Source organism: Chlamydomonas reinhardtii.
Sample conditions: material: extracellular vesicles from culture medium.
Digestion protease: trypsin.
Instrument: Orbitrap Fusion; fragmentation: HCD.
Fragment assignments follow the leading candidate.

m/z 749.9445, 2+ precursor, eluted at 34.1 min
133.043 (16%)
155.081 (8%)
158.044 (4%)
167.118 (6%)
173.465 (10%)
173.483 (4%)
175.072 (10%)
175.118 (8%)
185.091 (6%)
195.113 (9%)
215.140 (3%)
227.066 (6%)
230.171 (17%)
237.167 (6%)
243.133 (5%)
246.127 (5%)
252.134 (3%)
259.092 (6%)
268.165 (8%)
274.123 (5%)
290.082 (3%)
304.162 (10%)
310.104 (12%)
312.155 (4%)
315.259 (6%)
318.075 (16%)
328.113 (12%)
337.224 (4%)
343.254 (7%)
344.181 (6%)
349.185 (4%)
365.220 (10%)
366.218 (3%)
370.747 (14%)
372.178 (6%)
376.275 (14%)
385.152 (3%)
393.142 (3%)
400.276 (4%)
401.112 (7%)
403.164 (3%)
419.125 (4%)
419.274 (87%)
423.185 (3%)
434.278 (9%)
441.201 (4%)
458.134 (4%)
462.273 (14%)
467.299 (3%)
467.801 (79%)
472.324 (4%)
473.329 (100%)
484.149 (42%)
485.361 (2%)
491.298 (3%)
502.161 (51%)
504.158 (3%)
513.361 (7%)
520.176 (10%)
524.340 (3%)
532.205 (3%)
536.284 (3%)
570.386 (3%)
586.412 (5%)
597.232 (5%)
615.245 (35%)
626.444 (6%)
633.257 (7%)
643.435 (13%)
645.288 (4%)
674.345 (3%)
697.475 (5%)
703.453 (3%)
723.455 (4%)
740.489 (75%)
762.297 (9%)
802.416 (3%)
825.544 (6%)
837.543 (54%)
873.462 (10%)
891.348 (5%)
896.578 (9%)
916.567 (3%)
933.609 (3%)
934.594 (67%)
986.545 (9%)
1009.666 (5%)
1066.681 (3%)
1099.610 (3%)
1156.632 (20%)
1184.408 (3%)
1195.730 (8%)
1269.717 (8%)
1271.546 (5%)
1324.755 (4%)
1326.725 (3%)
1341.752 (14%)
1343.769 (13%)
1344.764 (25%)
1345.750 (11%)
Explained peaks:
y1 175.118
cleaved tag 230.171
y2 304.162
a1 315.259
b1 343.254
b2 400.276
a3 485.361
b3 513.361
b4 626.444
y6 674.345
b5 697.475
y7 802.416
b6 825.544
b7 896.578
y9 986.545
b8 1009.666
b9 1066.681
y10 1099.610
y11 1156.632
b10 1195.730
b11 1324.755
Sequence: [TMT6plex]-LGLIAQALGEER
Certainty: good
Modifications: a TMT 6/10/11-plex tag on the N-terminus
Chemical formula: C63[13C]4H116N17[15N]O20
Calculated monoisotopic mass: 1497.8718 Da
Precursor error: +1.8 ppm
Intensity explained: 12%
Bonds covered: 11 of 11
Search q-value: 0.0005
Organism: Chlamydomonas reinhardtii
Precursor neutral mass: 1497.874 Da
Stretches of unproven order: none